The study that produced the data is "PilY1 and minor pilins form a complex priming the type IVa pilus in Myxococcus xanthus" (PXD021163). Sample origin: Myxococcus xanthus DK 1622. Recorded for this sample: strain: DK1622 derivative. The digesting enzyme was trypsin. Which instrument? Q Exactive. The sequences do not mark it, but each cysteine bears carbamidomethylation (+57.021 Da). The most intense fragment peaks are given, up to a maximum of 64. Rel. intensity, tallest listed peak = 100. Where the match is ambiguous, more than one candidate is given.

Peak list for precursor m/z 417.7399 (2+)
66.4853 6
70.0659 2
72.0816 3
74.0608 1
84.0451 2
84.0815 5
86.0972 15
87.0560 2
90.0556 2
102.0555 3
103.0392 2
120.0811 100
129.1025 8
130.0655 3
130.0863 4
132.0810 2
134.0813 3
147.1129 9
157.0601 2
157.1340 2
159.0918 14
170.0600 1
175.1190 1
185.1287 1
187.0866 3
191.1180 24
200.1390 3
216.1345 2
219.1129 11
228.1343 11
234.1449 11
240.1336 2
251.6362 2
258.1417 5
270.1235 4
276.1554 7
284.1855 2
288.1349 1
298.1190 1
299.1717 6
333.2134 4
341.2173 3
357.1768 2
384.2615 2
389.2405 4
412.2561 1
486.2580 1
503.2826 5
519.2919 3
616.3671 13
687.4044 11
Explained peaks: 84.0451 E-H2O immonium; 84.0815 K-NH3 immonium; 86.0972 L/I immonium; 87.0560 N immonium; 102.0555 E immonium; 120.0811 F immonium; 129.1025 y1-H2O; 130.0863 y1-NH3; 147.1129 y1; 157.1340 int(AL-CO); 185.1287 int(AL); 191.1180 a2; 200.1390 int(LN-CO); 219.1129 b2; 228.1343 int(LN); 258.1417 y2-H2O; 276.1554 y2; 299.1717 int(ALN); 341.2173 int(LNI); 357.1768 int(NIE); 389.2405 y3; 412.2561 int(ALNI); 486.2580 y4-NH3; 503.2826 y4; 616.3671 y5; 687.4044 y6
Candidate peptides:
#1 FALNIEK (confidence 99%)
Formula: C39H63N9O11 | Theoretical neutral mass: 833.4647 Da | Precursor error: +0.7 ppm | Intensity explained: 76% | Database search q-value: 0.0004 | Precursor neutral mass: 833.465 Da | Order taken from the database: none